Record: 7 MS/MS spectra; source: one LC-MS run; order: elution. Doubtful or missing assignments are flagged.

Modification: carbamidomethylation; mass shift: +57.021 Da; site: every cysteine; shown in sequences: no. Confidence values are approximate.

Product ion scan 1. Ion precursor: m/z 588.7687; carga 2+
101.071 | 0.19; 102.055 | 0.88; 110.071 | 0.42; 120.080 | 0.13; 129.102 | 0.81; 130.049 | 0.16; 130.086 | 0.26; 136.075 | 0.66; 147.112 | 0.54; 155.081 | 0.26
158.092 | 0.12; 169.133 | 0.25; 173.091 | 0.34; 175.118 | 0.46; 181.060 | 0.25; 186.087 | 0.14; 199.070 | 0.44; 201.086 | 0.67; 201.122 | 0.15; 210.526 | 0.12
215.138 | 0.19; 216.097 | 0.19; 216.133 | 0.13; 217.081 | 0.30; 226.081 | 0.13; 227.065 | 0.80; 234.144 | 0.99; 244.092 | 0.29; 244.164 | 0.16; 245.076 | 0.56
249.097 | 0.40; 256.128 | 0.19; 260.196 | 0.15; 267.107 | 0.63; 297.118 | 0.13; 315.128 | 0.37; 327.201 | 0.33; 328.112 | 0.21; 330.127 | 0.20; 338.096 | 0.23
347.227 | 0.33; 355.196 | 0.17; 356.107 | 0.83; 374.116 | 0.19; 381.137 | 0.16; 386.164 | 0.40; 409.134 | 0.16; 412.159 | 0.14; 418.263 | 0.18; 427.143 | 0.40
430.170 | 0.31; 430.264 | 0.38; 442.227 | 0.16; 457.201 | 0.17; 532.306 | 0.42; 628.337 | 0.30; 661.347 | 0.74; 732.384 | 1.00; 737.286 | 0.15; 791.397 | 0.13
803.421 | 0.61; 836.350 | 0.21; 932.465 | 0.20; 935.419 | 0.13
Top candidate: EDEAAENAISK 99%
Intensity explained: 60%; Cleavages seen: 9 of 10; Source protein: Outer dynein arm-docking complex subunit 4 (LOC116293695, A0A6P8HWR0)
Identified fragments: 147.112 y1 +K, 234.144 y2 +S, 347.227 y3 +I, 418.263 y4 +A, 532.306 y5 +N, 661.347 y6 +E, 732.384 y7 +A, 803.421 y8 +A, 932.465 y9 +E, 245.076 b2 +ED, 374.116 b3 +E, 129.102 y1-H2O, 130.086 y1-NH3, 216.133 y2-H2O, 227.065 b2-H2O, 356.107 b3-H2O, 427.143 b4-H2O, 102.055 a1, 217.081 a2, 158.092 int NA-CO, 173.091 int EA-CO, 186.087 int NA, 201.086 int EA, 201.122 int IS, 216.097 int EN-CO, 226.081 int EN-H2O, 244.092 int EN, 297.118 int AEN-H2O, 315.128 int AEN, 386.164 int AAEN

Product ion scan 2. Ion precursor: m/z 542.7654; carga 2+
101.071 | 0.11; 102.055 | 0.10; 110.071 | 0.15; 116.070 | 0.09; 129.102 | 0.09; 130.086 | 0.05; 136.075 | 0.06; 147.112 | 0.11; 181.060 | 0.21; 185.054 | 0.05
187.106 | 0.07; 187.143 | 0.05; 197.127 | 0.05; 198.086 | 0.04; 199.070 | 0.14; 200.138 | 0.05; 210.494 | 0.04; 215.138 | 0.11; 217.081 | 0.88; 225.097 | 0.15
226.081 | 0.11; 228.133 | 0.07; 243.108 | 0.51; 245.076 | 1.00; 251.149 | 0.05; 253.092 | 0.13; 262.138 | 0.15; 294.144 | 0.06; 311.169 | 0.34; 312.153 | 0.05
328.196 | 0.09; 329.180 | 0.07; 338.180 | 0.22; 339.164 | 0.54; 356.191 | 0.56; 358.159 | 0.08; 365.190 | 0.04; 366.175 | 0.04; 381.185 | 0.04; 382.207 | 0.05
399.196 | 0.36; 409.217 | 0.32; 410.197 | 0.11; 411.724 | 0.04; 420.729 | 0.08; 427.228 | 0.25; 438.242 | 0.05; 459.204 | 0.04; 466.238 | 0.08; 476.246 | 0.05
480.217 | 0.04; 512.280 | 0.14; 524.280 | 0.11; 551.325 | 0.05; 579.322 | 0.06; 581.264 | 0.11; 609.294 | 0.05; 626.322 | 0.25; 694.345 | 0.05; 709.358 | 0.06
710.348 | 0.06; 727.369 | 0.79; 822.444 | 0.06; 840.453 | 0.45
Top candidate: no reliable match

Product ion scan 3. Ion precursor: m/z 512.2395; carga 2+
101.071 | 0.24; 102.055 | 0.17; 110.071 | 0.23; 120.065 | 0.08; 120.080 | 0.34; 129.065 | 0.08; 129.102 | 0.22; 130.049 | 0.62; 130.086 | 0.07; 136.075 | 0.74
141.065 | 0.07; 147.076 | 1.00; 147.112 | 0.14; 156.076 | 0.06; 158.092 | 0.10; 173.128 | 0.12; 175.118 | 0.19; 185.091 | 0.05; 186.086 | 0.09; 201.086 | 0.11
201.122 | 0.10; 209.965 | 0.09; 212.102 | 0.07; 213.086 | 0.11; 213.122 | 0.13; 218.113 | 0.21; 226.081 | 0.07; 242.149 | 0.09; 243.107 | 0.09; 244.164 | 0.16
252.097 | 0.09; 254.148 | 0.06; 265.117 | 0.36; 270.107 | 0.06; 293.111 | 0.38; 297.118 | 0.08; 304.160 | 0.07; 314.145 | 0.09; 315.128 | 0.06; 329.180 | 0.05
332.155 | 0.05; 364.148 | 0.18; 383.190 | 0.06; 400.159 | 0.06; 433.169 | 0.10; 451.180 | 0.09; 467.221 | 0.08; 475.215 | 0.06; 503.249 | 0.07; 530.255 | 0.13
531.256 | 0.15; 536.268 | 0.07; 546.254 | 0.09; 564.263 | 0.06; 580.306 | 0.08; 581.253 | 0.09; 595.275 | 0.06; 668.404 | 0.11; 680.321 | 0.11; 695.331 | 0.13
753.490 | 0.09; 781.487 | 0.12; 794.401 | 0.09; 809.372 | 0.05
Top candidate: YEASLQNAQ 99%
Intensity explained: 57%; Cleavages seen: 7 of 8; Source protein: Major antigen-like (LOC116302485, A0A6P8ILG1)
Identified fragments: 147.076 y1 +Q, 218.113 y2 +A, 332.155 y3 +N, 293.111 b2 +YE, 364.148 b3 +A, 451.180 b4 +S, 564.263 b5 +L, 129.065 y1-H2O, 130.049 y1-NH3, 201.086 y2-NH3, 314.145 y3-H2O, 315.128 y3-NH3, 433.169 b4-H2O, 546.254 b5-H2O, 265.117 a2, 536.268 a5, 158.092 int NA-CO, 173.128 int SL-CO, 186.086 int NA, 201.122 int SL, 242.149 int LQ, 243.107 int QN, 329.180 int SLQ, 101.071 immonium Q, 102.055 immonium E, 136.075 immonium Y

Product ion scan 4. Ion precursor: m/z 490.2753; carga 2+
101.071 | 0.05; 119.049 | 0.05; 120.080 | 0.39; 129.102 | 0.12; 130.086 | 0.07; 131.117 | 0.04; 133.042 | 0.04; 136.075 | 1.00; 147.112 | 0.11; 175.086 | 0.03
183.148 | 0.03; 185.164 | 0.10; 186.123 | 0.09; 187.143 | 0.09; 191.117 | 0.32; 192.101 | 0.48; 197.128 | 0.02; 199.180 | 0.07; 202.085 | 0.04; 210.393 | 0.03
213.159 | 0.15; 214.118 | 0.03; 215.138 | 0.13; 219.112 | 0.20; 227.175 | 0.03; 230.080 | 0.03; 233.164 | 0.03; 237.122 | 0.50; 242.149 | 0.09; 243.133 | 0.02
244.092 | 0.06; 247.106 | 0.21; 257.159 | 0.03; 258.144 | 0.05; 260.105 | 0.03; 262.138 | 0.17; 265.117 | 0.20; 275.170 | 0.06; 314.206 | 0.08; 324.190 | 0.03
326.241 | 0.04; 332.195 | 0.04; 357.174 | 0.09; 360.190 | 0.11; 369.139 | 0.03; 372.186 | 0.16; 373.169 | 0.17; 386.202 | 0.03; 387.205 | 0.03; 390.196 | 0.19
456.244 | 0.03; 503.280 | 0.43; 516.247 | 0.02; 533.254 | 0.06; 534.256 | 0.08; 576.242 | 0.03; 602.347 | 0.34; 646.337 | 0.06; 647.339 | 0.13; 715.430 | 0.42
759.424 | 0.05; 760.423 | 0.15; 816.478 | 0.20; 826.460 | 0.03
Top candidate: YTLVIQDK 99%
Intensity explained: 65%; Cleavages seen: 7 of 7; Source protein: Large ribosomal subunit protein eL38 (LOC116298860, A0A6P8ID84)
Identified fragments: 147.112 y1 +K, 262.138 y2 +D, 390.196 y3 +Q, 503.280 y4 +I, 602.347 y5 +V, 715.430 y6 +L, 816.478 y7 +T, 265.117 b2 +YT, 129.102 y1-H2O, 130.086 y1-NH3, 372.186 y3-H2O, 373.169 y3-NH3, 247.106 b2-H2O, 360.190 b3-H2O, 237.122 a2, 185.164 int LV-CO, 187.143 int TL-CO, 197.128 int TL-H2O, 213.159 int LV, 215.138 int TL, 242.149 int IQ, 244.092 int QD, 314.206 int TLV, 326.241 int LVI, 357.174 int IQD, 456.244 int VIQD, 101.071 immonium Q, 136.075 immonium Y

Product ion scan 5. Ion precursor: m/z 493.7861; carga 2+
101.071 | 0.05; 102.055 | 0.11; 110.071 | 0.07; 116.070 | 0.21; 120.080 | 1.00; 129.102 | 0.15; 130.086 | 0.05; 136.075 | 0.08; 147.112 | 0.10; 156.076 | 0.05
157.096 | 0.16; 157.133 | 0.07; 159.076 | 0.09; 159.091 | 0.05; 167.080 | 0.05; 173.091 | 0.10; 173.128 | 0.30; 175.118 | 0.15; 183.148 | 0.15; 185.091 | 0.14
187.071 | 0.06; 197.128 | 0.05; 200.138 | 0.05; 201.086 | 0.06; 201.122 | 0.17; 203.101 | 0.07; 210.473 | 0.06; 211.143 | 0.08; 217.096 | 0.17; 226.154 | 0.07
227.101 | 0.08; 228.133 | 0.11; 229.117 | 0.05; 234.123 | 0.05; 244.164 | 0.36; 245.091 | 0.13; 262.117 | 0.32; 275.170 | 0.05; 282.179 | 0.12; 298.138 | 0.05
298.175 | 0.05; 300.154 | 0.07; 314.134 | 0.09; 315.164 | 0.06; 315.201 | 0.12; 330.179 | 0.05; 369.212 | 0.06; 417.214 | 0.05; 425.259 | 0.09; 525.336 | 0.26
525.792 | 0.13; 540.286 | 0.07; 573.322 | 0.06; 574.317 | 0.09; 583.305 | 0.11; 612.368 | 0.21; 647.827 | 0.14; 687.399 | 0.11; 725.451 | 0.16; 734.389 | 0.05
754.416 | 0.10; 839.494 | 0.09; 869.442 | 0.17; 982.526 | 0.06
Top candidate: FNLSPLAPK 99%
Intensity explained: 43%; Cleavages seen: 7 of 8; Source protein: Uncharacterized protein LOC116288635 (LOC116288635, A0A6P8H4P1)
Identified fragments: 147.112 y1 +K, 244.164 y2 +P, 315.201 y3 +A, 525.336 y5 +PL, 612.368 y6 +S, 725.451 y7 +L, 839.494 y8 +N, 262.117 b2 +FN, 129.102 y1-H2O, 130.086 y1-NH3, 226.154 y2-H2O, 298.175 y3-NH3, 245.091 b2-NH3, 234.123 a2, 282.179 int PLA, 315.164 int NLS, 369.212 int SPLA, 120.080 immonium F

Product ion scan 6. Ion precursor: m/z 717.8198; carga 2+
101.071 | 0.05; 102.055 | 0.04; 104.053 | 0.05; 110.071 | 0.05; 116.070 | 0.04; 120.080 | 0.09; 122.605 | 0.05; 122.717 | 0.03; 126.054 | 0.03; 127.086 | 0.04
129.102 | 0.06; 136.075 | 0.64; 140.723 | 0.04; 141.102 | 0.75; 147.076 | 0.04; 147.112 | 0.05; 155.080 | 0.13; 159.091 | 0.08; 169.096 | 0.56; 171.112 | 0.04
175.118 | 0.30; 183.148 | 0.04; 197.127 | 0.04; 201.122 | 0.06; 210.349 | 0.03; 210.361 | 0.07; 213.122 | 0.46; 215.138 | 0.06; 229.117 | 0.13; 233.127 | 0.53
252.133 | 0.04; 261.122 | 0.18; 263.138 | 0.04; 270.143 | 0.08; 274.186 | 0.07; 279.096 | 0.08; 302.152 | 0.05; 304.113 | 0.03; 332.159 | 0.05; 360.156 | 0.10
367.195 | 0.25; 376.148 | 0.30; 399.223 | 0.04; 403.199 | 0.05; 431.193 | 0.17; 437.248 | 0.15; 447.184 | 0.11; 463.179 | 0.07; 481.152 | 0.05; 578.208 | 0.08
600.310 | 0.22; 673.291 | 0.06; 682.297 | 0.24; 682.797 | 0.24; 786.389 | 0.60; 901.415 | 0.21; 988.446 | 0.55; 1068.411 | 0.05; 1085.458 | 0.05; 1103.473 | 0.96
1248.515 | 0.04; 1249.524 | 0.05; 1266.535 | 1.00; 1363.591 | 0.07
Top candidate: APYDSDWYYVR 99%
Intensity explained: 76%; Cleavages seen: 10 of 10; Source protein: 40S ribosomal protein S19-like (LOC116295567, A0A6P8HV75)
Identified fragments: 175.118 y1 +R, 274.186 y2 +V, 437.248 y3 +Y, 600.310 y4 +Y, 786.389 y5 +W, 901.415 y6 +D, 988.446 y7 +S, 1103.473 y8 +D, 1266.535 y9 +Y, 1363.591 y10 +P, 682.297 y10++, 169.096 b2 +AP, 332.159 b3 +Y, 447.184 b4 +D, 1085.458 y8-H2O, 1248.515 y9-H2O, 673.291 y10-H2O++, 141.102 a2, 233.127 int PY-CO, 261.122 int PY, 263.138 int YV, 279.096 int YD, 376.148 int PYD, 463.179 int PYDS, 481.152 int YDSD, 578.208 int PYDSD, 136.075 immonium Y, 159.091 immonium W, 682.797 y10++ 13C, 1249.524 y9-H2O 13C

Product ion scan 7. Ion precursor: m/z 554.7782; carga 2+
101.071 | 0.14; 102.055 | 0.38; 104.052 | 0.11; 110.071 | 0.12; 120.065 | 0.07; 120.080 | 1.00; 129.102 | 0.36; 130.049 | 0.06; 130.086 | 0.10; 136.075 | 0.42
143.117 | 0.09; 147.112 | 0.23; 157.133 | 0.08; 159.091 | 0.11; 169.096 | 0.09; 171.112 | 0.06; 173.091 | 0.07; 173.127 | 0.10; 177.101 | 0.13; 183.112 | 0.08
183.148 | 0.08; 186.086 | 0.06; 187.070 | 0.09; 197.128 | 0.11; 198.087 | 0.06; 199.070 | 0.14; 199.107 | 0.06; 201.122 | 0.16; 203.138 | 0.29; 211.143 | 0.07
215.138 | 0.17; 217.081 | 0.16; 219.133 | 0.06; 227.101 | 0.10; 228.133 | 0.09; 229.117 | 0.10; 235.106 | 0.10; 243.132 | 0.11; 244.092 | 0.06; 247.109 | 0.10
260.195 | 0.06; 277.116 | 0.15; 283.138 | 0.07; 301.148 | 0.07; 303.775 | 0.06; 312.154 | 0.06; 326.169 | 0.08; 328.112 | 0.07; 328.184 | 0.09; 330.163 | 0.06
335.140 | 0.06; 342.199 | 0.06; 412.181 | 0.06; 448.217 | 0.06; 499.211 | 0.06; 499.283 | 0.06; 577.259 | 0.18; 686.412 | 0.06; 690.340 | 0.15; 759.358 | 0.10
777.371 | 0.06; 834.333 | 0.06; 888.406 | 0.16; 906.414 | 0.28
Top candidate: DGKFELSELA 99%
Intensity explained: 36%; Cleavages seen: 6 of 9; Source protein: Calbindin-32-like isoform X1 (LOC116306424, A0A6P8J2P9)
Identified fragments: 203.138 y2 +LA, 301.148 b3 +DGK, 448.217 b4 +F, 577.259 b5 +E, 690.340 b6 +L, 777.371 b7 +S, 906.414 b8 +E, 283.138 b3-H2O, 759.358 b7-H2O, 888.406 b8-H2O, 312.154 int ELS-H2O, 330.163 int ELS, 102.055 immonium E, 120.080 immonium F

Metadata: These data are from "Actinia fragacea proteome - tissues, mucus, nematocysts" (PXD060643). The analysed material came from Actinia fragacea. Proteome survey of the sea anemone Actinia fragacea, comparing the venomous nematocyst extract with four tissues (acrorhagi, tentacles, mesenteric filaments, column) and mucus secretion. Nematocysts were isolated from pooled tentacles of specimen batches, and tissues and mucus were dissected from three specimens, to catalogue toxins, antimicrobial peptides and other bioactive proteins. Recorded for this sample: extract: SDT buffer protein extract, trypsin digest. The proteins were cleaved with trypsin. Instrument: Q Exactive HF, HCD.